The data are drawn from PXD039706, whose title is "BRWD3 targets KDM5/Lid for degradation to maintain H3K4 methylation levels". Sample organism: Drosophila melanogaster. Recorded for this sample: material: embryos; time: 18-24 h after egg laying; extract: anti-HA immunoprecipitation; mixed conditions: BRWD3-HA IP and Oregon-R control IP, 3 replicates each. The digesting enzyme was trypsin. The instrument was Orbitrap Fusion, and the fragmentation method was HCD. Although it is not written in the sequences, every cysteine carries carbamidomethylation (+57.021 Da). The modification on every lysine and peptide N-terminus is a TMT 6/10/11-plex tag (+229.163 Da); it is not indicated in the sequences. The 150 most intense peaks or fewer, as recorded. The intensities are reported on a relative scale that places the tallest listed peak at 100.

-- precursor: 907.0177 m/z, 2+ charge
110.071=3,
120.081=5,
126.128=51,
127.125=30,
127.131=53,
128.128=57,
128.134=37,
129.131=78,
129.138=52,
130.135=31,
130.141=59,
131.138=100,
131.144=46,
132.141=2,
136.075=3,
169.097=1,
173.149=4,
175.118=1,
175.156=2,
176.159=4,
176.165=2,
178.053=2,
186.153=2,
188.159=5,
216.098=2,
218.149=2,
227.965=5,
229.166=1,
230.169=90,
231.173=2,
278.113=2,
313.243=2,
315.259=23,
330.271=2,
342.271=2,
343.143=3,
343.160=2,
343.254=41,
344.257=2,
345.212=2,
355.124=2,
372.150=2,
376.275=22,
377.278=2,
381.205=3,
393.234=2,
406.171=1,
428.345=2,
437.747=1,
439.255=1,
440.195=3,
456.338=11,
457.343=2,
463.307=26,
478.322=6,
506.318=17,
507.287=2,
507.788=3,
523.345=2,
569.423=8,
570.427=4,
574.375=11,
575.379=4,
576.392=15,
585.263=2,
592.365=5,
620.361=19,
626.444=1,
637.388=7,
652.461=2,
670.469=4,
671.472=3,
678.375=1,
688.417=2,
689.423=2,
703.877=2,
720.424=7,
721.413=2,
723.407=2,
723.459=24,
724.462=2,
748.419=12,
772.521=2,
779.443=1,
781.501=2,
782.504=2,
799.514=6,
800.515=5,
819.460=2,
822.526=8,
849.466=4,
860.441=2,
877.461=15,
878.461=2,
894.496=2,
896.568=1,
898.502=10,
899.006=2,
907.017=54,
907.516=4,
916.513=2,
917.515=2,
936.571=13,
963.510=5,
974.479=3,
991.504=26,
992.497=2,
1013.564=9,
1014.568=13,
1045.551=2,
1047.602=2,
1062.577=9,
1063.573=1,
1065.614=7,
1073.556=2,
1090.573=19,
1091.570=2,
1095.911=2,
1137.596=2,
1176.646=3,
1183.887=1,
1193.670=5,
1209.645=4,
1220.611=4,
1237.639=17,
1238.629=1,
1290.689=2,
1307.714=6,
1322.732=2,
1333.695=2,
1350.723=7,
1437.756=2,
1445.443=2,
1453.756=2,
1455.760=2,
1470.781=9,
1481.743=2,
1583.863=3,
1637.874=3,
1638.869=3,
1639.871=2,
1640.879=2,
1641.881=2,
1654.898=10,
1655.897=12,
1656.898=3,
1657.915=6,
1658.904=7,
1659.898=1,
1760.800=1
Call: LYNQENVFLSK
Estimated confidence: 99%
Alternative assignments: nothing close
Modified residues: only the fixed ones
Molecular formula: C78[13C]8H135N17[15N]2O23
Monoisotopic mass: 1812.0187 Da
Precursor mass error: +1.2 ppm
Intensity explained: 82%
Backbone bonds with an ion: 10 of 10
Source protein: Tubulin gamma-2 chain (gammaTub37C, P42271)
Position in protein: 85-95
Species: Drosophila melanogaster
Neutral mass: 1812.021 Da
Identified fragments: 120.081 is immonium F, 126.128 is reporter ion, 127.125 is reporter ion, 127.131 is reporter ion, 128.128 is reporter ion, 128.134 is reporter ion, 129.131 is reporter ion, 129.138 is reporter ion, 130.135 is reporter ion, 130.141 is reporter ion, 131.138 is reporter ion, 131.144 is reporter ion, 132.141 is reporter ion M+1, 136.075 is immonium Y, 230.169 is cleaved tag, 231.173 is cleaved tag M+1, 278.113 is YN internal, 315.259 is a(1), 343.160 is ENV internal, 343.254 is b(1), 344.257 is b(1) M+1, 372.150 is NQE internal, 376.275 is y(1), 377.278 is y(1) M+1, 406.171 is YNQ internal, 463.307 is y(2), 478.322 is a(2), 506.318 is b(2), 576.392 is y(3), 592.365 is a(3), 620.361 is b(3), 720.424 is a(4), 723.459 is y(4), 724.462 is y(4) M+1, 748.419 is b(4), 822.526 is y(5), 849.466 is a(5), 860.441 is b(5)-17, 877.461 is b(5), 878.461 is b(5) M+1, 898.502 is prec-17^2+, 899.006 is prec-17^2+ M+1, 907.017 is prec^2+, 907.516 is prec^2+ M+1, 936.571 is y(6), 963.510 is a(6), 974.479 is b(6)-17, 991.504 is b(6), 1047.602 is y(7)-18, 1062.577 is a(7), 1063.573 is a(7) M+1, 1065.614 is y(7), 1090.573 is b(7), 1091.570 is b(7) M+1, 1176.646 is y(8)-17, 1193.670 is y(8), 1209.645 is a(8), 1220.611 is b(8)-17, 1237.639 is b(8), 1290.689 is y(9)-17, 1307.714 is y(9), 1322.732 is a(9), 1333.695 is b(9)-17, 1350.723 is b(9), 1437.756 is b(10), 1453.756 is y(10)-17, 1470.781 is y(10)